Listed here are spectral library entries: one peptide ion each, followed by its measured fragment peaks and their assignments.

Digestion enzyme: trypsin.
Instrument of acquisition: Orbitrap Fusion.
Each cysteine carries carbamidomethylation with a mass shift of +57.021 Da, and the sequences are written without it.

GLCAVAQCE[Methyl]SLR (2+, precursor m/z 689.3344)
101.071:6 immonium Q
120.081:16
129.103:27
130.086:6
133.043:59 immonium C(cam)
136.076:15
143.118:30 a2
147.113:16
157.133:8
169.098:5
171.112:23 b2
175.119:21 y1
186.124:5
199.181:6
204.080:17 internal CA-CO
215.140:5
232.075:23 internal CA
240.133:31
243.133:5
311.172:26
331.142:48 b3
374.185:6 a4
375.235:13 y3
402.180:17 b4
678.323:26 y5
806.376:22 y6
877.268:7
877.417:100 y7
976.481:41 y8
1047.517:25 y9
1048.504:8
1207.558:6 y10
Probability: 90%